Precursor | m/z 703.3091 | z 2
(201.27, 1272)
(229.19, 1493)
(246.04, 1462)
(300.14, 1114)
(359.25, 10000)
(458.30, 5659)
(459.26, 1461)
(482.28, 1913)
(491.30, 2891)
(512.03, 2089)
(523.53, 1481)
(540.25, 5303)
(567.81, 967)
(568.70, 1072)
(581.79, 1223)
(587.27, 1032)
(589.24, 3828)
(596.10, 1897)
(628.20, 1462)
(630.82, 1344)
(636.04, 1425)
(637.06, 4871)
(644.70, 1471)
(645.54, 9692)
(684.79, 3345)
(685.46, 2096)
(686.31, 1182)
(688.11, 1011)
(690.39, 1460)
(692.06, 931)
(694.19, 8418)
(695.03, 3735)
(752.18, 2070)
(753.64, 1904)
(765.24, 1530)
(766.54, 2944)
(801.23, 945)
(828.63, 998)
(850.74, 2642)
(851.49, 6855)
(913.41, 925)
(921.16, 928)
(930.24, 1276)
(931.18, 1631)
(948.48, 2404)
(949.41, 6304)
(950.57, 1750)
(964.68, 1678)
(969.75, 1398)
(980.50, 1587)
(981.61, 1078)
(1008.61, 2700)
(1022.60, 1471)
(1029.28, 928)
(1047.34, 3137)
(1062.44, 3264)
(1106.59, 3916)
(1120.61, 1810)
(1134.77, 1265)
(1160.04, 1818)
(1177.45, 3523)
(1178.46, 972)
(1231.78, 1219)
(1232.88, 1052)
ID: VEASGS[Phospho]S[Phospho]GLVLAR
P(correct): 50%
Could also be: VEAS[Phospho]GSS[Phospho]GLVLAR, probability 25%; VEAS[Phospho]GS[Phospho]SGLVLAR, probability 20%
Measured neutral mass: 1404.604 Da
Peaks accounted for, taking the likeliest candidate:
246.04,y2
359.25,y3
458.30,y4
1106.59,y10
1177.45,y11
589.24,y11^2
229.19,b2
300.14,b3
1047.34,b10
540.25,y11-98^2
930.24,b9-18
949.41,b10-98
1029.28,b10-18
1062.44,b11-98
201.27,a2
694.19,p-18^2
459.26,y4 iso1
950.57,b10-98 iso1
1178.46,y11 iso1

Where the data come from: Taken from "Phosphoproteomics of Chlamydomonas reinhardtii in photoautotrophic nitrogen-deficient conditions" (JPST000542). Sample details: organism: Chlamydomonas reinhardtii; material: cells; genotype: tar1-1 mutant; medium: photoautotrophic, nitrogen-deficient, air with 5% CO2. The digesting enzyme was trypsin. Which instrument? LTQ Orbitrap. Fragment masses are of low resolution, good to about 0.5 m/z.